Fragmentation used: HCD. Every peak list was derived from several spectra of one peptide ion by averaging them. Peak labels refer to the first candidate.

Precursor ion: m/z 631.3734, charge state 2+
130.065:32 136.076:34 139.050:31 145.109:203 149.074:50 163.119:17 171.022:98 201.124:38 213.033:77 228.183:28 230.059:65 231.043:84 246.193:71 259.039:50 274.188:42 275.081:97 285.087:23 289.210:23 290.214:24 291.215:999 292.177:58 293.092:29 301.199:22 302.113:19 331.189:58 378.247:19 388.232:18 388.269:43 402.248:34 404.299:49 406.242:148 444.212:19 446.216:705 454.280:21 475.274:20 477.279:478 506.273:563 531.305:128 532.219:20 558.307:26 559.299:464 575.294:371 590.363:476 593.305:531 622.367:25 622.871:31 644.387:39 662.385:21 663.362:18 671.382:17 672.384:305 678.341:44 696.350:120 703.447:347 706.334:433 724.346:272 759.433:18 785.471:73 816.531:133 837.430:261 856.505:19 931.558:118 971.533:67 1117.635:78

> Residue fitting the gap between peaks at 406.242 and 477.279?
The observed gap, 71.037, agrees with the residue mass of alanine (A), 71.037.

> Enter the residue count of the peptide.
8 residues.

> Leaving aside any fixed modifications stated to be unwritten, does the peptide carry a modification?
Yes, this peptide has an iTRAQ 4-plex tag on the N-terminus and an iTRAQ 4-plex tag on K8.

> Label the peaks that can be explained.
y1 +K[iTRAQ4plex] 291.215; y2 +D 406.242; y3 +A 477.279; y4 +I 590.363; y5 +L 703.447; y6 +I 816.531; y7 +D 931.558; b1 +[iTRAQ4plex]-W 331.189; b2 +D 446.216; b3 +I 559.299; b4 +L 672.384; b5 +I 785.471; b6 +A 856.505; b7 +D 971.533; y1-NH3 274.188; y2-H2O 388.232; a3 531.305; a4 644.387; precursor-H2O^2 622.367; intact tag 145.109; precursor-H2O^2+i 622.871

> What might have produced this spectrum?
[iTRAQ4plex]-WDILIADK[iTRAQ4plex] - 0.99

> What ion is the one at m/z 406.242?
m/z 406.242 represents y2, namely the last 2 residues (DK), charge 1+.

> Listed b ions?
b1, b2, b3, b4, b5, b6 and b7.

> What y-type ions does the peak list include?
y1, y2, y3, y4, y5, y6 and y7.